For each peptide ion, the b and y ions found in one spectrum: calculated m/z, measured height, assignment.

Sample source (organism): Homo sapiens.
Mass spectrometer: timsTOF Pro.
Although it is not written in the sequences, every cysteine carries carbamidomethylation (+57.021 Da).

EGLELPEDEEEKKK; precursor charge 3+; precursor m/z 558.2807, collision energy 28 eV
Peak: 429.20, Intensity: 45 b4
Peak: 517.75, Intensity: 38 y8^2
Peak: 532.35, Intensity: 42 y4
Peak: 542.28, Intensity: 30 b5
Peak: 566.28, Intensity: 66 y9^2
Peak: 622.82, Intensity: 100 y10^2
Peak: 661.39, Intensity: 87 y5
Peak: 687.34, Intensity: 38 y11^2
Peak: 772.40, Intensity: 54 y13^2
Peak: 905.46, Intensity: 41 y7
Peak: 1012.45, Intensity: 42 b9
Peak: 1034.50, Intensity: 34 y8
Peak: 1131.55, Intensity: 42 y9

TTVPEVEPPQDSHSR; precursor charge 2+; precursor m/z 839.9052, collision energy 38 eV
Peak: 528.27, Intensity: 59 b5
Peak: 826.38, Intensity: 56 y7
Peak: 923.43, Intensity: 100 y8
Peak: 1052.48, Intensity: 41 y9
Peak: 1377.64, Intensity: 63 y12

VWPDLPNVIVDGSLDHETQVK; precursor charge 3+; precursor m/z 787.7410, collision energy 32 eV
Peak: 604.33, Intensity: 70 y5
Peak: 611.32, Intensity: 53 b5
Peak: 720.87, Intensity: 71 y13^2
Peak: 741.39, Intensity: 57 y6
Peak: 770.40, Intensity: 100 y14^2
Peak: 875.95, Intensity: 71 y16^2
Peak: 1038.53, Intensity: 96 y19^2
Peak: 1113.55, Intensity: 69 y10
Peak: 1228.58, Intensity: 43 y11
Peak: 1327.65, Intensity: 60 y12

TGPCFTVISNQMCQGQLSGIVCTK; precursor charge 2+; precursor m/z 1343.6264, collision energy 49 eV
Peak: 408.19, Intensity: 44 y3
Peak: 563.23, Intensity: 100 b5
Peak: 664.28, Intensity: 50 b6
Peak: 677.37, Intensity: 43 y6
Peak: 763.34, Intensity: 39 b7
Peak: 764.40, Intensity: 54 y7
Peak: 876.43, Intensity: 43 b8
Peak: 1190.62, Intensity: 27 y11
Peak: 1481.69, Intensity: 56 y13

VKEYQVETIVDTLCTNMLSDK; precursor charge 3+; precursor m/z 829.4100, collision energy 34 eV
Peak: 349.17, Intensity: 48 y3
Peak: 357.21, Intensity: 39 b3
Peak: 462.26, Intensity: 56 y4
Peak: 489.25, Intensity: 95 b8^2
Peak: 545.79, Intensity: 100 b9^2
Peak: 593.30, Intensity: 39 y5
Peak: 703.36, Intensity: 96 b12^2
Peak: 707.34, Intensity: 41 y6
Peak: 747.40, Intensity: 69 b6
Peak: 808.39, Intensity: 39 y7
Peak: 876.45, Intensity: 44 b7
Peak: 968.42, Intensity: 53 y8
Peak: 977.49, Intensity: 53 b8
Peak: 983.98, Intensity: 55 y17^2
Peak: 1081.50, Intensity: 39 y9
Peak: 1090.58, Intensity: 43 b9
Peak: 1189.65, Intensity: 58 b10
Peak: 1297.58, Intensity: 34 y11
Peak: 1304.67, Intensity: 82 b11

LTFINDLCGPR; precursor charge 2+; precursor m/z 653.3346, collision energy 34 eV
Peak: 329.19, Intensity: 37 y3
Peak: 362.21, Intensity: 33 b3
Peak: 489.22, Intensity: 22 y4
Peak: 602.31, Intensity: 18 y5
Peak: 717.33, Intensity: 65 y6
Peak: 831.38, Intensity: 100 y7
Peak: 944.46, Intensity: 20 y8
Peak: 1091.53, Intensity: 26 y9
Peak: 1192.58, Intensity: 8 y10

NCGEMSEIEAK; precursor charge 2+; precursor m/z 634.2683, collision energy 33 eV
Peak: 275.08, Intensity: 62 b2
Peak: 347.19, Intensity: 58 y3
Peak: 589.32, Intensity: 61 y5
Peak: 676.35, Intensity: 26 y6
Peak: 807.39, Intensity: 100 y7
Peak: 936.43, Intensity: 12 y8
Peak: 993.46, Intensity: 49 y9

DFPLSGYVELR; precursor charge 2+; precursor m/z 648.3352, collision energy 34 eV
Peak: 288.20, Intensity: 12 y2
Peak: 360.16, Intensity: 17 b3
Peak: 417.25, Intensity: 12 y3
Peak: 473.24, Intensity: 20 b4
Peak: 516.31, Intensity: 26 y4
Peak: 679.38, Intensity: 4 y5
Peak: 736.40, Intensity: 13 y6
Peak: 823.43, Intensity: 100 y7
Peak: 936.51, Intensity: 59 y8
Peak: 1033.57, Intensity: 22 y9